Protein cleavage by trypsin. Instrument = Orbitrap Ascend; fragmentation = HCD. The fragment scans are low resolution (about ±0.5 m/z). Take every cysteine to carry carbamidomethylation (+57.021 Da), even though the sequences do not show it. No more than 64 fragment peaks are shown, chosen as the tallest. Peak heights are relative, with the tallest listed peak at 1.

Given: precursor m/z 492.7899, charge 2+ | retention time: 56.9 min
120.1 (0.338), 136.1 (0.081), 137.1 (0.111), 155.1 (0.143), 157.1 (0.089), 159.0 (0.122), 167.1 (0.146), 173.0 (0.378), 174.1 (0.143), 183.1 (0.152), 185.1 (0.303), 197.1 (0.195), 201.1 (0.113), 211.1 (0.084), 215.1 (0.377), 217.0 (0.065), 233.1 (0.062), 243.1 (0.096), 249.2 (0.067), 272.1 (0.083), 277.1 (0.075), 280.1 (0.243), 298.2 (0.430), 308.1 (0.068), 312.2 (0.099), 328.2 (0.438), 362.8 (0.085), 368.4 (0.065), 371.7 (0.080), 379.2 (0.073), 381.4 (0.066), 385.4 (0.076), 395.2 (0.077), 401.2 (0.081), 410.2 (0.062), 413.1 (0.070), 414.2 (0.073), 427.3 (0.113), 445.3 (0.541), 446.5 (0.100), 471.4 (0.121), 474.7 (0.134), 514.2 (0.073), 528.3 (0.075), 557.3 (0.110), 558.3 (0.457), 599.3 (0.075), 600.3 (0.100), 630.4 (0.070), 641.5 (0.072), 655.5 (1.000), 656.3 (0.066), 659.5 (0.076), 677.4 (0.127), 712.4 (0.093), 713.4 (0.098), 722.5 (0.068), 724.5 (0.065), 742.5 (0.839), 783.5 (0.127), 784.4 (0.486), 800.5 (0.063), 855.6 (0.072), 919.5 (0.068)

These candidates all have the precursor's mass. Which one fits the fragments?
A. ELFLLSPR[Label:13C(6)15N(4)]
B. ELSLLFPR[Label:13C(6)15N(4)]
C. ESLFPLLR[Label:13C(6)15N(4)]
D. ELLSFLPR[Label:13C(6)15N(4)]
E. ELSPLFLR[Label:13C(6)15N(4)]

The answer is E. The b and y ions that match come to 7 for A, 9 for B, 7 for C, 8 for D and 13 for E.

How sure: almost certain, 99%
Labelled peaks:
655.5 → y5
742.5 → y6
445.3 → y3
558.3 → y4
328.2 → y5²⁺
298.2 → y2
215.1 → a2
120.1 → F immonium
185.1 → y1
280.1 → y2-H2O or y4²⁺
167.1 → y1-H2O
427.3 → b4 or y3-H2O
312.2 → b3-H2O
243.1 → b2
371.7 → y6²⁺
659.5 → a6
855.6 → y7
656.3 → y5 iso1
724.5 → y6-H2O
800.5 → b7
410.2 → b4-NH3